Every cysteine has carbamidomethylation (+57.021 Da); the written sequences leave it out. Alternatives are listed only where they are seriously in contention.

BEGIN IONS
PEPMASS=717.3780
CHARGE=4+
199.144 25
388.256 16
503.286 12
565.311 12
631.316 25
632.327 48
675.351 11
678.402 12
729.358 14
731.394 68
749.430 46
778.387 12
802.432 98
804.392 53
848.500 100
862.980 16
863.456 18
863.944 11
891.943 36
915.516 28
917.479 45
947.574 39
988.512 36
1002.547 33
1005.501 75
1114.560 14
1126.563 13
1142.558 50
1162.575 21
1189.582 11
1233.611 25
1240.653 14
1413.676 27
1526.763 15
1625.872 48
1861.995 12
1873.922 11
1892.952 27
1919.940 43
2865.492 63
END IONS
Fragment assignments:
| m/z | ion |
|---|---|
| 565.311 | y4 |
| 678.402 | y5 |
| 749.430 | y6 |
| 848.500 | y7 |
| 947.574 | y8 |
| 1625.872 | y15 |
| 862.980 | y16^2 |
| 1861.995 | y17 |
| 729.358 | b7 |
| 1005.501 | b9 |
| 1142.558 | b10 |
| 1413.676 | b13 |
| 1526.763 | b14 |
| 891.943 | b17^2 |
| 1919.940 | b18 |
| 1114.560 | a10 |
| 199.144 | int(VV) |
Candidate peptides:
* DGTAIRDYIHVGDLAQGHVVALNYLR (90%)
Formula: C127H200N38O38; Calculated monoisotopic mass: 2865.4886 Da; Precursor mass error: -2.0 ppm; Protein match: UDP-glucose 4-epimerase (BJF96_g8849, A0A2J8E370); Protein positions: 244-269; Protein's organism: Verticillium dahliae

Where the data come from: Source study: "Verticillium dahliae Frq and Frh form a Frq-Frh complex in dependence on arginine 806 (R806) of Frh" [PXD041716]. The sample was taken from Verticillium dahliae JR2. Sample details: strain: JR2; material: mycelium; medium: simulated xylem medium; time: 2 days; extract: GFP pull-down eluate. The digest was prepared with trypsin. Acquisition instrument: Q Exactive HF. Fragment peaks have been charge-reduced to 1+ wherever their charge could be determined.